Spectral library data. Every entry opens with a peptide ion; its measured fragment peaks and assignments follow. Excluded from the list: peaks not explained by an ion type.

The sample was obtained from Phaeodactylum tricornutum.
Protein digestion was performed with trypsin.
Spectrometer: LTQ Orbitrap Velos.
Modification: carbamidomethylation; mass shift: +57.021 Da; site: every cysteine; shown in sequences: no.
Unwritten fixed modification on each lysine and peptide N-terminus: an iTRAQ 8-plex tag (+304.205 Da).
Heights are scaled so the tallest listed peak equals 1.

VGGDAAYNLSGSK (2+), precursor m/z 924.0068
- 136.075 (0.25) (imm(Y))
- 278.113 (0.11) (internal-YN)
- 305.210 (0.41) (whole tag)
- 376.281 (0.22) (a1)
- 404.278 (1.00) (b1)
- 451.316 (0.29) (y1)
- 461.300 (0.20) (b2)
- 518.322 (0.11) (b3)
- 538.348 (0.17) (y2)
- 595.369 (0.29) (y3)
- 633.347 (0.69) (b4)
- 682.399 (0.31) (y4)
- 704.384 (0.50) (b5)
- 747.423 (0.12) (a6)
- 775.421 (0.69) (b6)
- 795.482 (0.13) (y5)
- 909.526 (0.15) (y6)
- 910.488 (0.14) (a7)
- 938.486 (0.23) (b7)
- 1052.529 (0.40) (b8)
- 1072.592 (0.12) (y7)
- 1165.611 (0.09) (b9)
- 1443.726 (0.10) (y12)
Match probability: 99%

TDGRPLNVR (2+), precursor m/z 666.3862
- 112.087 (0.08) (imm(R-NH3))
- 158.092 (0.09) (y1-NH3)
- 175.119 (0.75) (y1)
- 274.185 (0.08) (y2)
- 325.187 (0.13) (internal-PLN)
- 371.204 (0.10) (y3-NH3)
- 406.248 (0.63) (y7++)
- 521.284 (0.43) (b2)
- 529.796 (0.08) (b7++)
- 581.338 (0.12) (y5-NH3)
- 598.367 (0.59) (y5)
- 657.379 (0.29) (parent-H2O++)
- 657.874 (1.00) (parent-NH3++)
- 717.381 (0.15) (b4-NH3)
- 794.462 (0.48) (y7-NH3)
- 811.490 (0.31) (y7)
- 909.490 (0.13) (y8-NH3)
- 1058.588 (0.11) (b7)
Match probability: 98%